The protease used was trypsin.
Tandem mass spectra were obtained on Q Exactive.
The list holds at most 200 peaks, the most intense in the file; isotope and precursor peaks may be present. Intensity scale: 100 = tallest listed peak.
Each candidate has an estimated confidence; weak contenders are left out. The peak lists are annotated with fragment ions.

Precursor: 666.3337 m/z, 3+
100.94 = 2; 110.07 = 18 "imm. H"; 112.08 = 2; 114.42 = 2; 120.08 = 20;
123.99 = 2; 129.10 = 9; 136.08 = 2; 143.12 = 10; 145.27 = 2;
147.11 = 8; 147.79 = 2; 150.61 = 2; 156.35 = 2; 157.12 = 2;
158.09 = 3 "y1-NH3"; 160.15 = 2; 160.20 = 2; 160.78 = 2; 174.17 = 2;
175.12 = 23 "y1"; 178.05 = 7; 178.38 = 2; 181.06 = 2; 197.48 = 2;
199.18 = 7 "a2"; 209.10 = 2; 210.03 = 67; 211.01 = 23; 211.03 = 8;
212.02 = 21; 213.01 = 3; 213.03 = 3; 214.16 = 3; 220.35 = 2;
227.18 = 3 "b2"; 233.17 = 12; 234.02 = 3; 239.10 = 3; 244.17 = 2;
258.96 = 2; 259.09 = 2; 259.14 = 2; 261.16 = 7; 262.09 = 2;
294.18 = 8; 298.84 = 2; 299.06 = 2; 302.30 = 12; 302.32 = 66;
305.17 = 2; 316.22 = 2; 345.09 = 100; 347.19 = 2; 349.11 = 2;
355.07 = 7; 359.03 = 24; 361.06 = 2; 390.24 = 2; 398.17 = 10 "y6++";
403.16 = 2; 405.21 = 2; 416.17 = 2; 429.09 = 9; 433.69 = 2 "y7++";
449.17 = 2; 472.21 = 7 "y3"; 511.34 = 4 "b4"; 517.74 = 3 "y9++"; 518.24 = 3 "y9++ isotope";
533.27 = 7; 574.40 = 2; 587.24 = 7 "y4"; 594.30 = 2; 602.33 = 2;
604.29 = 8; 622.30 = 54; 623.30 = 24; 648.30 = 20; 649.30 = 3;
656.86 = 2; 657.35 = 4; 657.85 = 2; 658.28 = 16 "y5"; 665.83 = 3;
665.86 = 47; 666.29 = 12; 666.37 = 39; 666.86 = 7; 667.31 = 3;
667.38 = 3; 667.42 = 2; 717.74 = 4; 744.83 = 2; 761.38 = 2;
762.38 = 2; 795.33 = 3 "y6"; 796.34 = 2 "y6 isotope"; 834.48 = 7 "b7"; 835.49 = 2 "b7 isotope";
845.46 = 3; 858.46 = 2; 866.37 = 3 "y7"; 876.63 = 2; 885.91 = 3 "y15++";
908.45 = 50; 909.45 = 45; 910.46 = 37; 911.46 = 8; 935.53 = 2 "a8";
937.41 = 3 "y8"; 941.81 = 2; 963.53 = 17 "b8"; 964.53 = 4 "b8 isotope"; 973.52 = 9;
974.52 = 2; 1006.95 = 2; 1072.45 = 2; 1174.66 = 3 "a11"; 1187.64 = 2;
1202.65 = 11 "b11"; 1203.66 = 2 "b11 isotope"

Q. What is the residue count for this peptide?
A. Peptide length = 17 residues.

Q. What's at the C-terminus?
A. R, arginine.

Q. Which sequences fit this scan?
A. LLQRPPEEPAAHADC[Carbamidomethyl]HR (confident, 99%)

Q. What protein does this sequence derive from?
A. Inhibin alpha chain (INHA, P07994), residues 242 to 258.

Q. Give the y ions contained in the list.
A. y1, y3, y4, y5, y6, y7, y8, y9 and y15.

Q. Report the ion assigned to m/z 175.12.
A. m/z 175.12: y1, the last residue (R), charge 1+.

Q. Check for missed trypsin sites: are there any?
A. No, none.